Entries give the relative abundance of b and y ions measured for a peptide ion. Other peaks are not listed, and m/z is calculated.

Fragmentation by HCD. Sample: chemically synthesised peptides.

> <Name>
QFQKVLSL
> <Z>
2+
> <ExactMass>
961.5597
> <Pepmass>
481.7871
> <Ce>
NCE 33
# Ion m/z|relative abundance|Annotation
132.102|67|y1
219.134|100|y2
276.134|11|b2
332.218|5|y3
404.193|6|b3
416.240|11|b7(2+)
532.288|4|b4
559.381|16|y5
631.356|7|b5
687.440|11|y6
744.440|6|b6
831.472|3|b7

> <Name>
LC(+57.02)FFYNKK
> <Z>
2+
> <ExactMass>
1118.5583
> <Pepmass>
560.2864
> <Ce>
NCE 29
# Ion m/z|relative abundance|Annotation
147.113|8|y1
274.122|50|b2
275.208|8|y2
389.251|13|y3
421.190|9|b3
423.729|4|y6(2+)
503.744|58|y7(2+)
552.314|22|y4
568.259|2|b4
699.382|35|y5
846.451|100|y6
1006.482|28|y7

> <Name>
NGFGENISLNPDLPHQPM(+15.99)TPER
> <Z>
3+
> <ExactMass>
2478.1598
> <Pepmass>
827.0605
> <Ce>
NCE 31
# Ion m/z|relative abundance|Annotation
172.072|32|b2
175.119|8|y1
319.140|40|b3
376.162|8|b4
401.214|11|y3
502.262|3|y4
505.204|3|b5
506.237|17|y8(2+)
554.764|31|y9(2+)
611.306|20|y10(2+)
619.247|2|b6
649.297|2|y5
668.819|4|y11(2+)
717.346|74|y12(2+)
732.331|7|b7
746.350|77|y6
774.367|35|y13(2+)
830.909|13|y14(2+)
874.409|100|y7
930.967|13|y16(2+)
987.989|18|y17(2+)
1011.468|9|y8
1052.510|6|y18(2+)
1081.021|17|y19(2+)
1108.520|81|y9
1221.604|12|y10
1433.684|30|y12
1547.727|4|y13

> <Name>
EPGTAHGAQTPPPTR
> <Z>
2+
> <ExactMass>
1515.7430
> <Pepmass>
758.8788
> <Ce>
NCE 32
# Ion m/z|relative abundance|Annotation
175.119|8|y1
373.219|10|y3
456.209|3|b5
470.272|16|y4
531.278|40|y10(2+)
566.797|15|y11(2+)
567.325|87|y5
593.268|11|b6
617.320|8|y12(2+)
645.831|28|y13(2+)
668.373|21|y6
694.357|48|y14(2+)
796.431|21|y7
867.468|23|y8
924.490|100|y9
950.433|8|b10
1061.549|55|y10
1132.586|14|y11
1290.655|7|y13

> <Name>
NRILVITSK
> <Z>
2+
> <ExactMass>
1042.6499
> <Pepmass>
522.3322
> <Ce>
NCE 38
# Ion m/z|relative abundance|Annotation
147.113|30|y1
234.145|40|y2
249.163|2|b4(2+)
271.151|10|b2
298.698|1|b5(2+)
335.193|22|y3
384.235|8|b3
405.763|2|b7(2+)
448.277|6|y4
497.319|33|b4
547.345|2|y5
596.388|100|b5
660.429|2|y6
709.472|40|b6
773.513|2|y7
810.520|12|b7
897.552|5|b8

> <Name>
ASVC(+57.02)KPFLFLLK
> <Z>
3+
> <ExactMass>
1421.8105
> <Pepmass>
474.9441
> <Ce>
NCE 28
# Ion m/z|relative abundance|Annotation
147.113|17|y1
159.076|26|b2
260.197|17|y2
373.281|7|y3
439.281|6|y7(2+)
503.328|12|y8(2+)
520.349|21|y4
583.344|100|y9(2+)
632.878|75|y10(2+)
676.394|82|y11(2+)
780.502|4|y6
790.392|3|b7
877.555|69|y7
903.476|1|b8
1005.650|11|y8
1165.680|5|y9

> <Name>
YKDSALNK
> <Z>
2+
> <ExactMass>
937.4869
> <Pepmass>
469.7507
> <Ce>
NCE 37
# Ion m/z|relative abundance|Annotation
147.113|79|y1
261.156|58|y2
292.166|17|b2
374.240|14|y3
388.219|24|y7(2+)
532.309|31|y5
647.336|100|y6
678.346|19|b6
775.431|30|y7

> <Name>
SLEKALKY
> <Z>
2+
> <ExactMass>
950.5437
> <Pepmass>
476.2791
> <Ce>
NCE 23
# Ion m/z|relative abundance|Annotation
182.081|100|y1
310.176|29|y2
330.166|4|b3
385.742|27|b7(2+)
423.260|6|y3
458.261|36|b4
494.297|21|y4
529.298|13|b5
622.392|21|y5
642.382|44|b6
770.477|52|b7

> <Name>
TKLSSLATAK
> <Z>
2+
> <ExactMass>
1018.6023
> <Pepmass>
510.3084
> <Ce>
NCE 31
# Ion m/z|relative abundance|Annotation
147.113|6|y1
218.150|5|y2
230.150|42|b2
319.198|11|y3
343.234|19|b3
390.235|7|y4
430.266|2|b4
459.785|18|y9(2+)
503.319|4|y5
590.351|11|y6
677.383|56|y7
701.419|1|b7
790.467|100|y8

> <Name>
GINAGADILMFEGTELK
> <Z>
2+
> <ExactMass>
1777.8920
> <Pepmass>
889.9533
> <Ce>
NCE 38
# Ion m/z|relative abundance|Annotation
147.113|25|y1
171.113|62|b2
260.197|42|y2
285.156|100|b3
356.193|19|b4
389.239|17|y3
484.251|7|b6
490.287|23|y4
547.309|76|y5
599.278|6|b7
676.351|49|y6
712.362|5|b8
823.420|62|y7
954.460|60|y8
1067.544|49|y9
1180.628|15|y10
1295.655|16|y11
1366.692|7|y12
1423.714|15|y13
1494.751|2|y14

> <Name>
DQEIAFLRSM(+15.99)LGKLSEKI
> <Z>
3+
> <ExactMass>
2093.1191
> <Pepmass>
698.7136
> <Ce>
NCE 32
# Ion m/z|relative abundance|Annotation
132.102|4|y1
244.093|100|b2
260.197|20|y2
373.135|75|b3
389.239|4|y3
476.271|10|y4
486.219|6|b4
557.257|2|b5
589.356|5|y5
639.366|6|y11(2+)
695.908|11|y12(2+)
717.451|2|y6
769.442|22|y13(2+)
774.472|5|y7
804.961|59|y14(2+)
861.503|31|y15(2+)
887.556|1|y8
926.024|29|y16(2+)

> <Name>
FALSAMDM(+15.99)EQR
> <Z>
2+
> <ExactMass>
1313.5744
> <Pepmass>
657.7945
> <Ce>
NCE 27
# Ion m/z|relative abundance|Annotation
175.119|14|y1
219.113|100|b2
303.178|6|y2
332.197|22|b3
419.229|10|b4
448.684|6|y7(2+)
490.266|7|b5
492.200|6|y8(2+)
548.742|17|y9(2+)
579.255|9|y4
694.282|26|y5
825.323|38|y6
896.360|39|y7
983.392|72|y8
1096.476|35|y9
1167.513|6|y10